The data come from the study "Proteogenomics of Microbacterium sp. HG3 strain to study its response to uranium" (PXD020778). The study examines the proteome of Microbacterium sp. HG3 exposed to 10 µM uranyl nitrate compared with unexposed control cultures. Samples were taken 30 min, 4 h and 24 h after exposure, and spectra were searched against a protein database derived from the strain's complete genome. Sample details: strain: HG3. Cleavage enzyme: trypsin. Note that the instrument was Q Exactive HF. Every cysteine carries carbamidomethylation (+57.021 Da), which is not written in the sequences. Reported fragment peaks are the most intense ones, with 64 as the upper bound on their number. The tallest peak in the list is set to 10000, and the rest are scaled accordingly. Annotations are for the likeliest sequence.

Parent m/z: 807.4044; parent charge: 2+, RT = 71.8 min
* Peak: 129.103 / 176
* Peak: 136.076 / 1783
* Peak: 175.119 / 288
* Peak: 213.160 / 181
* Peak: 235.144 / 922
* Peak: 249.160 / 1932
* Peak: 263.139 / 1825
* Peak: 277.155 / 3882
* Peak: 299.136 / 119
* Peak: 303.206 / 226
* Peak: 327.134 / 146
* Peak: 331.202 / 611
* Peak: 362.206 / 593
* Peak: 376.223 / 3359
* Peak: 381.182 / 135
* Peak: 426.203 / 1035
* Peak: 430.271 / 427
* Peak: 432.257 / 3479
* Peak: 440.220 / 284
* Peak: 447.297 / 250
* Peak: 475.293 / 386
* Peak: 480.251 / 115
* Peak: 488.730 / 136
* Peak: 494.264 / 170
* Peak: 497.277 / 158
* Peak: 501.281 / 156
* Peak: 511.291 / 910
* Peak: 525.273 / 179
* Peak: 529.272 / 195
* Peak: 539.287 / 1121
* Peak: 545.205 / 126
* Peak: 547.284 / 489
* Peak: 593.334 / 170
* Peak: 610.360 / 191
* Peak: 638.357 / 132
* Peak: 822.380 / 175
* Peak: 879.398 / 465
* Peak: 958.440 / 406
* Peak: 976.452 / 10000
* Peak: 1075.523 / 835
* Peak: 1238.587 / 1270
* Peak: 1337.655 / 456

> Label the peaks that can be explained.
136.08: imm(Y), 175.12: y1, 213.16: int. LV, 235.14: int. VY-28, 249.16: a2, 263.14: int. VY, 277.16: b2, 299.14: int. PGGS, 362.21: int. VYV, 376.22: b3, 432.26: y4, 475.29: int. LVYV, 488.73: y10(2+), 511.29: a4, 529.27: y5-18, 539.29: b4, 545.21: int. PGGSMN(deam), 547.28: y5, 610.36: a5, 638.36: b5, 822.38: y8, 879.40: y9, 958.44: y10-18, 976.45: y10, 1075.52: y11, 1238.59: y12, 1337.66: y13

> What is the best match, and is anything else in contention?
YLVYVPGGSMN(deam)GISR (prob. 0.99)

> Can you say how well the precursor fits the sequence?
The mass error is +1.4 ppm, as the calculated m/z is 807.4032.

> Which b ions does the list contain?
b2, b3, b4 and b5.

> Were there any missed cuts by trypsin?
No, none.

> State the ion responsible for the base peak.
That peak, m/z 976.452, is y10: the last 10 residues (PGGSMNGISR), charge 1+.